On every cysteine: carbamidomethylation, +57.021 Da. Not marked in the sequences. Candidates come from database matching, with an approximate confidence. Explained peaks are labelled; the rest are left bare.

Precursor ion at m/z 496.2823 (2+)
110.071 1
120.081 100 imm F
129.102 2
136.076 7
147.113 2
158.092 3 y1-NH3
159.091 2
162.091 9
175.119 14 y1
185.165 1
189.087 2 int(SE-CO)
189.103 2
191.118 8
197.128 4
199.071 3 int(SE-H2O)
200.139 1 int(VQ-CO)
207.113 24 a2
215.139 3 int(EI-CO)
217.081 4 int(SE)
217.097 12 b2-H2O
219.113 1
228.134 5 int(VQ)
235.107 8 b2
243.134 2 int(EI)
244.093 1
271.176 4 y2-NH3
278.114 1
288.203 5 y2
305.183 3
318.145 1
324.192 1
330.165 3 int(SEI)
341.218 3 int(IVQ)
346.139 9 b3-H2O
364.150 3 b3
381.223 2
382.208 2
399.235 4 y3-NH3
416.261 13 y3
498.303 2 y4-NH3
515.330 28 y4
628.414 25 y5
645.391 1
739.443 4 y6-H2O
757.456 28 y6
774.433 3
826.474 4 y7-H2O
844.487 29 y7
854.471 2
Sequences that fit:
* FSEIVQLR | 0.99
PTMs: none; Mass error: +0.2 ppm; Share of listed intensity explained: 86%; Backbone bonds with an ion: 7 of 7; Stretches of unproven order: none

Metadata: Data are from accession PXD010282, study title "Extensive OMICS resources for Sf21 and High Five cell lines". Species in the dataset: Spodoptera frugiperda and Trichoplusia ni. The sample: strain: Sf21; material: cells; extract: tryptic peptides, high pH reversed-phase prefractionated; method: MaxQuant Andromeda peak list, HCD FTMS. The protease here was trypsin. Processing: isotope clusters collapsed and converted to charge 1; other peaks left as measured.